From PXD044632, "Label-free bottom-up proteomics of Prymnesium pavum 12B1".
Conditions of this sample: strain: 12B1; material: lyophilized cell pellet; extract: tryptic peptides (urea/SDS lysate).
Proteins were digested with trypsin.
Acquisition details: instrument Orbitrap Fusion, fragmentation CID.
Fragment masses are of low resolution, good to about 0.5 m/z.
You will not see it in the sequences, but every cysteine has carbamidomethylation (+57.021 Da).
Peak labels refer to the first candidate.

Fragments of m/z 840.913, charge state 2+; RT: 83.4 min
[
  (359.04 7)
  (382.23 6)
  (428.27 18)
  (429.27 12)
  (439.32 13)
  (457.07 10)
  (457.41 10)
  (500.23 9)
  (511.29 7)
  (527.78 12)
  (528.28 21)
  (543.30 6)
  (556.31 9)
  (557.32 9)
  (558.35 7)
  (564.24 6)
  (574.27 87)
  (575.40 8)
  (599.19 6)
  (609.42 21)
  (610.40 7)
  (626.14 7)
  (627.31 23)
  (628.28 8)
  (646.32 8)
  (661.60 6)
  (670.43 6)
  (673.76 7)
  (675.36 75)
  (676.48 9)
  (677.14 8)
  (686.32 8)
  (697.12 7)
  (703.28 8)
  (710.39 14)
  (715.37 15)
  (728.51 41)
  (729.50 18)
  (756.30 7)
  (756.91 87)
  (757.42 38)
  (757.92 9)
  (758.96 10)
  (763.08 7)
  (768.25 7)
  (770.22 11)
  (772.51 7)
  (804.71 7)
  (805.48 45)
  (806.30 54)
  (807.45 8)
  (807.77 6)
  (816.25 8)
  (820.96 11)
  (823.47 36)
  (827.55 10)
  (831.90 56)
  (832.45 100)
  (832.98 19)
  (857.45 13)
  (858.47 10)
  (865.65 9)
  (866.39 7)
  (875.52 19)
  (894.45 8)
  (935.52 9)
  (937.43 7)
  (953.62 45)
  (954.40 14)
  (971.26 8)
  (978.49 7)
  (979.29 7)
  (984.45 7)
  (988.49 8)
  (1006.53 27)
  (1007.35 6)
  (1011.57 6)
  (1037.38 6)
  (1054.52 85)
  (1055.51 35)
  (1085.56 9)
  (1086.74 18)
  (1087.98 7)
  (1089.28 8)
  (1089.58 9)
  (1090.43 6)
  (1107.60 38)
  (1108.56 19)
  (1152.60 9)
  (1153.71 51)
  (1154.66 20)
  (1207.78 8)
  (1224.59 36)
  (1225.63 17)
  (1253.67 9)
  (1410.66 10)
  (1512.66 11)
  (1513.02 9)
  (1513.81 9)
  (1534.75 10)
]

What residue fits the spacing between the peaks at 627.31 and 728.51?
Gap of 101.20 observed, consistent with residue mass 101.05 for threonine (T).

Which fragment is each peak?
574.27 -> y5, 675.36 -> y6 +T, 806.30 -> y7 +M, 953.62 -> y8 +F, 1054.52 -> y9 +T, 527.78 -> y9^2+, 1153.71 -> y10 +V, 1224.59 -> y11 +A, 805.48 -> y16^2+, 457.41 -> b6, 528.28 -> b7 +A, 627.31 -> b8 +V, 728.51 -> b9 +T, 875.52 -> b10 +F, 1006.53 -> b11 +M, 1107.60 -> b12 +T, 1534.75 -> b16, 556.31 -> y5-H2O, 439.32 -> b6-H2O, 511.29 -> b7-NH3, 609.42 -> b8-H2O, 710.39 -> b9-H2O, 857.45 -> b10-H2O, 988.49 -> b11-H2O, 1089.58 -> b12-H2O, 500.23 -> a7, 978.49 -> a11, 831.90 -> p-H2O^2+, 575.40 -> y5 isotope, 610.40 -> b8-H2O isotope, 628.28 -> b8 isotope, 676.48 -> y6 isotope, 729.50 -> b9 isotope, 807.45 -> y7 isotope, 1007.35 -> b11 isotope, 1055.51 -> y9 isotope, 1090.43 -> b12-H2O isotope, 1108.56 -> b12 isotope, 1154.66 -> y10 isotope, 1225.63 -> y11 isotope

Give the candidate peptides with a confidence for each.
AGASGIAVTFMTPQDSK
Reliability: almost certain

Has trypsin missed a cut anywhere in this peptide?
Missed sites: 0.

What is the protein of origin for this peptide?
RNA helicase (AB1Y20_004326, A0AB34IXT6), residues 418 to 434.

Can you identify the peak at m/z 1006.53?
The peak at m/z 1006.53 is the ion b11, which here means the first 11 residues (AGASGIAVTFM), charge 1+.

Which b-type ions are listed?
b6, b7, b8, b9, b10, b11, b12 and b16.